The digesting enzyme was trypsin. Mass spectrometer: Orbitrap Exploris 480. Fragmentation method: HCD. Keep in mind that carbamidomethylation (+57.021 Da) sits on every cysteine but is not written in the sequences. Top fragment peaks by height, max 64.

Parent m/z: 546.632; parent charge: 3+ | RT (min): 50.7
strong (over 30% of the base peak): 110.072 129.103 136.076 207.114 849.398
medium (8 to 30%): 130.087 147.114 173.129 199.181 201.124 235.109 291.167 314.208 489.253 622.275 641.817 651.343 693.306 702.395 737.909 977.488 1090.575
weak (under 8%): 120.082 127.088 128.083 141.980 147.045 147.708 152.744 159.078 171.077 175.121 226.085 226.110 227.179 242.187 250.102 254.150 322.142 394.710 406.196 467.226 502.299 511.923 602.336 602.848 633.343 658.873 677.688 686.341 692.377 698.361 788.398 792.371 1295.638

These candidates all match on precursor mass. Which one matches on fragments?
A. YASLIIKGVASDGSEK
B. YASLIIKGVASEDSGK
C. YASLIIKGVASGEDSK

Which one? B, YASLIIKGVASEDSGK.

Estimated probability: 99%
Interpreted peaks: {"y1-H2O": 129.103, "y1-NH3": 130.087, "imm Y": 136.076, "y1": 147.114, "AS internal": 159.078, "SL-CO internal": 173.129, "SL internal": 201.124, "a2": 207.114, "b2": 235.109, "IK internal": 242.187, "y3": 291.167, "SLI internal": 314.208, "b3": 322.142, "y4": 406.196, "y10^2": 489.253, "y12^2": 602.336, "y6": 622.275, "y13^2": 658.873, "y7": 693.306, "y14^2": 702.395, "y15^2": 737.909, "y8": 792.371, "y9": 849.398, "y10": 977.488, "y11": 1090.575}